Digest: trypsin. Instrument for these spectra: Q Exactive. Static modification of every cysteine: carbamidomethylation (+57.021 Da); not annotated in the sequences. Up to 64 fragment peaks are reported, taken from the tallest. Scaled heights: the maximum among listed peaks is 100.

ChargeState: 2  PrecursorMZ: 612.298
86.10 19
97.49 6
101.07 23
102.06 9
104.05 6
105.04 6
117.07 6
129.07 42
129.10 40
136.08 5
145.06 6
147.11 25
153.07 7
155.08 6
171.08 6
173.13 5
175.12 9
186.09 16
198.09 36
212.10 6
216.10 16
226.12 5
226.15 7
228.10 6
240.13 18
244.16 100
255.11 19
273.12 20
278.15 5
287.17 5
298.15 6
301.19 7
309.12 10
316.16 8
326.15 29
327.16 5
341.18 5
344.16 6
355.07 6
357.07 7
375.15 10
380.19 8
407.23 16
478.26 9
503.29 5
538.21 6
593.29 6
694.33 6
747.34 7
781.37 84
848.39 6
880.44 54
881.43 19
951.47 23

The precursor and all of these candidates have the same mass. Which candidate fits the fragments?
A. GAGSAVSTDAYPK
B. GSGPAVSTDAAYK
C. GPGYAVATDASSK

A (GAGSAVSTDAYPK). How many b and y ions does each candidate match? 13 for A, 2 for B and 3 for C.

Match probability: 0.99
Peak identities:
ion	m/z
a2	101.07
int. GS-CO	117.07
b2	129.07
y1-H2O	129.10
immonium Y	136.08
int. GS	145.06
y1	147.11
b3	186.09
int. AGS-H2O	198.09
int. AGS	216.10
y2-H2O	226.15
y2	244.16
b4-H2O	255.11
b4	273.12
a5	316.16
b5-H2O	326.15
b5	344.16
int. STDA	375.15
y3	407.23
y4	478.26
y5	593.29
y6	694.33
y7	781.37
y8	880.44
y9	951.47